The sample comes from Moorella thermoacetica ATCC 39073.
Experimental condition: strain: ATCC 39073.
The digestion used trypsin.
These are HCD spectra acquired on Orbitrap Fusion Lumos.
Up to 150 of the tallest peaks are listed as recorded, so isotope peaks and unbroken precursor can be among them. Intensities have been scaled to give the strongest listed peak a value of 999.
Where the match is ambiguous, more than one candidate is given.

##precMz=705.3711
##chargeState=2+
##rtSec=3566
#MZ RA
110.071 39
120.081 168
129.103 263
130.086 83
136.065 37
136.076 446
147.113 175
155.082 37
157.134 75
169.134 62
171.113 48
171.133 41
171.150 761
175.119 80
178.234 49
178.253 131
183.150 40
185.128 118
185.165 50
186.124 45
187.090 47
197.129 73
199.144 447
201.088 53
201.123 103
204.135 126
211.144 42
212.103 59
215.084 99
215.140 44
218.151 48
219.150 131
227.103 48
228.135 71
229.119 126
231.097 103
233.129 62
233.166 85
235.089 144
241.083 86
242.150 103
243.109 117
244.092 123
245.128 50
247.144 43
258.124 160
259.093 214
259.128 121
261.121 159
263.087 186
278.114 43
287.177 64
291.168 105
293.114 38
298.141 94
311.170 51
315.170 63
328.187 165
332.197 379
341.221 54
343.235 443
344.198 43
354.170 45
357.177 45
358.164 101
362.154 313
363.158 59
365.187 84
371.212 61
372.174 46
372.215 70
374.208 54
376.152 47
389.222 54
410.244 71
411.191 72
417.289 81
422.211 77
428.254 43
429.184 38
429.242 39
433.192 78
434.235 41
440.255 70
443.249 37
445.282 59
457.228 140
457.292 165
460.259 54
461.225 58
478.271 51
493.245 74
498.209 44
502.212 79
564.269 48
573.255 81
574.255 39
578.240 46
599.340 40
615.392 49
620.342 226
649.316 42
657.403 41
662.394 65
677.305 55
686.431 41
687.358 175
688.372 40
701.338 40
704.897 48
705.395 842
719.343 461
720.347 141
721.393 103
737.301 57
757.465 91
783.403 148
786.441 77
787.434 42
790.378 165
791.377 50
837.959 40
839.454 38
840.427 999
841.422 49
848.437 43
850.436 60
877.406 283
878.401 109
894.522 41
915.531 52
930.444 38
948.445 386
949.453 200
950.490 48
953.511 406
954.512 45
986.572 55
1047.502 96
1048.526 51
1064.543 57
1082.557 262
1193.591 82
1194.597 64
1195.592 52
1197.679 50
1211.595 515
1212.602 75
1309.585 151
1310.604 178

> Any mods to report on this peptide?
No modification to report.

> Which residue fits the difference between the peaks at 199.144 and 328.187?
The gap comes to 129.043. The residue that fits is glutamate (E), residue mass 129.043.

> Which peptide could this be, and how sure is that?
VVEEIGYYNPVK
Conf.: confident

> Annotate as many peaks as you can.
840.43 [y7] | 171.15 [a2] | 1211.60 [y10] | 199.14 [b2] | 136.08 [immonium Y] | 343.24 [y3] | 953.51 [y8] | 129.10 [y1-H2O] | 1082.56 [y9] | 620.34 [y5] | 147.11 [y1] | 328.19 [b3] | 783.40 [y6] | 457.23 [b4] | 358.16 [internal VEE] | 130.09 [y1-NH3] | 1193.59 [y10-H2O] | 1212.60 [y10 M+1] | 440.26 [y4-NH3] | 1194.60 [y10-H2O M+1] | 1064.54 [y9-H2O] | 1195.59 [y10-H2O M+2] | 311.17 [internal NPV] | 841.42 [y7 M+1] | 954.51 [y8 M+1]

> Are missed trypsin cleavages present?
It has none.

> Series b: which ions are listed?
b2, b3 and b4.